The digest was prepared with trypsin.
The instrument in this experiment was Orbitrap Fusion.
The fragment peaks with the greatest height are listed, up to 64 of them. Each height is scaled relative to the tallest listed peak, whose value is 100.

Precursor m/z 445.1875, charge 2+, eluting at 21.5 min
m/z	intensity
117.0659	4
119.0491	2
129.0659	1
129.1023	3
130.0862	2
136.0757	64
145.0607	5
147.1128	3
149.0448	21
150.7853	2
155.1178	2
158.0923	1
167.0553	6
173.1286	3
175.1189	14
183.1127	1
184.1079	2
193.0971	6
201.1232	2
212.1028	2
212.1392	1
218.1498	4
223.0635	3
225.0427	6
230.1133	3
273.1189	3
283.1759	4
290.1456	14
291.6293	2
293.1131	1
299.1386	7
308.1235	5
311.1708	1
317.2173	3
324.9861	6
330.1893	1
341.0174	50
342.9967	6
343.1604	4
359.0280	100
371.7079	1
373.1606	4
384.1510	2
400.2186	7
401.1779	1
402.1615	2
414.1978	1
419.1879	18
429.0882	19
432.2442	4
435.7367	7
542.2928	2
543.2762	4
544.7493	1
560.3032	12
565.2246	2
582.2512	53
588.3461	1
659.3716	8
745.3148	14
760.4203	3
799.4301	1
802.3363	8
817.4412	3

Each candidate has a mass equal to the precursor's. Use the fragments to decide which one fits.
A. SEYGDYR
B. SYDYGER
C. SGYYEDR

Result: C, SGYYEDR.

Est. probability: 99%
What each peak is:
immonium Y 136.0757
y4 582.2512
y3 419.1879
y1 175.1189
y5 745.3148
y2 290.1456
y6 802.3363
b3 308.1235
b2 145.0607
a2 117.0659
y5²⁺ 373.1606
y2-NH3 273.1189
y3-NH3 402.1615
y4²⁺ 291.6293
y4-NH3 565.2246
y1-NH3 158.0923
y3-H2O 401.1779
Probable second peptide in the scan: AGTVQDVAK/2 at m/z 444.74, with b2 129.0659, y1 147.1128, y2 218.1498, b3 230.1133, y3 317.2173, y4 432.2442, y5 560.3032, y6 659.3716, y7 760.4203, y8 817.4412